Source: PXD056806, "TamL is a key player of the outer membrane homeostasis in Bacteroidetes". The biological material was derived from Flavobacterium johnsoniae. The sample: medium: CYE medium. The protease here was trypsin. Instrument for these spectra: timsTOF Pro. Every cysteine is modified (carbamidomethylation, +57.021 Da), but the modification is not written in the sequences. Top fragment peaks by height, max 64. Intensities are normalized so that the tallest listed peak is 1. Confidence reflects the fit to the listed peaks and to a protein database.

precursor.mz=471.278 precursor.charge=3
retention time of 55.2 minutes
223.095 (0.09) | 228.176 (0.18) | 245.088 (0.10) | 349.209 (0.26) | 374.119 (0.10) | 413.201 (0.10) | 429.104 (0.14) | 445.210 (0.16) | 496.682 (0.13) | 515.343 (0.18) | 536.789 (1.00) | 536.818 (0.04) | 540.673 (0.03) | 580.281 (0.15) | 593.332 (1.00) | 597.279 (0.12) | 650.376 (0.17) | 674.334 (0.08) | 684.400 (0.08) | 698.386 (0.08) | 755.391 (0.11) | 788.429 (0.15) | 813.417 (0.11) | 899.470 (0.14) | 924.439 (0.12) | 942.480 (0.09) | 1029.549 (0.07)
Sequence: ILIIEDEAAIRR
Match confidence: weak, 60%
Not ruled out: IIIIEDEAAIRR (very weak, 30%)
The sequence fits with Ile and with Leu.
Measured neutral mass: 1410.812 Da
Identified fragments for the leading candidate:
* 349.209 = y6-H2O 2+
* 374.119 = int. EDE
* 515.343 = y4
* 536.789 = y9 2+
* 593.332 = y10 2+
* 698.386 = y6-NH3
* 813.417 = y7-NH3
* 942.480 = y8-NH3